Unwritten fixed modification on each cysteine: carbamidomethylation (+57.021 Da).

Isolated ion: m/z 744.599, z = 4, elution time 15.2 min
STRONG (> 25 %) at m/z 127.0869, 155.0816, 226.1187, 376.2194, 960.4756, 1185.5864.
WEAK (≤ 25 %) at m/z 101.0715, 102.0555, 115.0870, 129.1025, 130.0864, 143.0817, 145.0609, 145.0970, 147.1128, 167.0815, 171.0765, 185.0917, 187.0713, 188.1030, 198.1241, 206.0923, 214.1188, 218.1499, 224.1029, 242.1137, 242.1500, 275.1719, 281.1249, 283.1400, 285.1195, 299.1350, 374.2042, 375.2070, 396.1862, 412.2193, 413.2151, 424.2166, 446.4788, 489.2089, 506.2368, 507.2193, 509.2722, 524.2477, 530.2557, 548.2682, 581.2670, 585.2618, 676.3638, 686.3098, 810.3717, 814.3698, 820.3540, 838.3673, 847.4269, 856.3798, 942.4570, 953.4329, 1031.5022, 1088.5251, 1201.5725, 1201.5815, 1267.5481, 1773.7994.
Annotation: Imm-Q 101.0715, Imm-E 102.0555, a2 127.0869, y1-18 129.1025, y1-17 130.0864, internal GP(ox)-28 143.0817, internal SG 145.0609, y1 147.1128, b2 155.0816, internal PS-18 167.0815, internal GP(ox) 171.0765, internal PS 185.0917, internal GE 187.0713, internal PQ-28 198.1241, a3 214.1188, y2 218.1499, b3-18 224.1029, internal PQ 226.1187, b3 242.1137, y3 275.1719, b4-18 281.1249, internal GPQ 283.1400, internal P(ox)GN 285.1195, b4 299.1350, y4 376.2194, b5 396.1862, internal P(ox)GNK 413.2151, y9^2+ 424.2166, b6-18 506.2368, b6-17 507.2193, b6 524.2477, y6-18 530.2557, y6 548.2682, b7 581.2670, internal P(ox)GNKGD 585.2618, y7 676.3638, a10 810.3717, b19-18^2+ 814.3698, b10-18 820.3540, b10 838.3673, y9 847.4269, y10-18 942.4570, y10 960.4756, y11 1031.5022, y12 1088.5251, y13 1201.5815
Match: GPSGPQGP(ox)SGPP(ox)GPKGNSGEP(ox)GAP(ox)GNKGDTGAK (55%) or anything else (45%)
Precursor neutral mass: 2974.367 Da

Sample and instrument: Organism(s): Equus caballus. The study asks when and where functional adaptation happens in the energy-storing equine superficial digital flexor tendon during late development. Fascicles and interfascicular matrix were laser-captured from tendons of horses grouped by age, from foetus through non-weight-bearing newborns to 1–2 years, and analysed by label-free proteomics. Sample details: material: superficial digital flexor tendon fascicles; time: 0-1 month. Enzymatic digestion was performed using trypsin. Data were collected on Q Exactive.